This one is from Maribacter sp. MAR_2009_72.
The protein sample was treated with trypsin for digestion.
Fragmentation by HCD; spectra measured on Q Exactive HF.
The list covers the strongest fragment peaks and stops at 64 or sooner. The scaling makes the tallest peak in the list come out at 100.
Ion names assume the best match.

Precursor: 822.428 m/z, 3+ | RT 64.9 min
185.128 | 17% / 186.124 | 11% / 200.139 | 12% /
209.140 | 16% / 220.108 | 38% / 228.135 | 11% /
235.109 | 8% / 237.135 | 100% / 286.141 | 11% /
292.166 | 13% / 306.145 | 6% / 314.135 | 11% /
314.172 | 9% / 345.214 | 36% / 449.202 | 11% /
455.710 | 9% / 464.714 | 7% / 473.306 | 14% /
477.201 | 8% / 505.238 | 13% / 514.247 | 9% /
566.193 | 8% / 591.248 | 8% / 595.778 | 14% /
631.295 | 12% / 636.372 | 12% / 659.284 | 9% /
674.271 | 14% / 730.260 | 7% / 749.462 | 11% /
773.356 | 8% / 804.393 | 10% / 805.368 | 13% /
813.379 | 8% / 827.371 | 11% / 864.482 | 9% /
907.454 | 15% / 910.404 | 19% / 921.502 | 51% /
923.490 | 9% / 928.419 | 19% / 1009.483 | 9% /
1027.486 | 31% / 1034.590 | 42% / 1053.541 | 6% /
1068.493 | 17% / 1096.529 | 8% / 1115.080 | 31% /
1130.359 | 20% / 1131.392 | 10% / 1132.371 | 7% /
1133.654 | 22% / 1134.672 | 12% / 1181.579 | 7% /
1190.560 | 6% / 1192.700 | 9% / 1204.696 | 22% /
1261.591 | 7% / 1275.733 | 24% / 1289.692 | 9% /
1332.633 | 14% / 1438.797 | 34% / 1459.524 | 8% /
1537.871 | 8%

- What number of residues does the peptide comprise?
  Its length is 22 residues.

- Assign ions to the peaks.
  345.214 y3 +PTK, 473.306 y4 +K, 636.372 y5 +Y, 749.462 y6 +I, 864.482 y7 +D, 921.502 y8 +G, 1034.590 y9 +L, 1133.654 y10 +V, 1204.696 y11 +A, 1275.733 y12 +A, 1438.797 y13 +Y, 1537.871 y14 +V, 1115.080 y20(2+), 237.135 b2 +VH, 827.371 b7, 928.419 b8 +T, 464.714 b8(2+), 1027.486 b9 +V, 514.247 b9(2+), 1190.560 b10 +Y, 595.778 b10(2+), 1261.591 b11 +A, 631.295 b11(2+), 1332.633 b12 +A, 910.404 b8-18, 455.710 b8-18(2+), 1009.483 b9-18, 505.238 b9-18(2+), 209.140 a2, 235.109 internal YA, 286.141 internal LGD, 292.166 internal YK, 306.145 internal YAA, 314.135 internal PTD, 449.202 internal GDIY, 477.201 internal PTDY

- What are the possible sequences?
  VHPTDYNTVYAAVLGDIYKPTK
Match confidence: 99%

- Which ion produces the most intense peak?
  The ion at m/z 237.135 is b2, corresponding to the first 2 residues (VH), charge 1+.

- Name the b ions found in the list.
  b2, b7, b8, b9, b10, b11 and b12.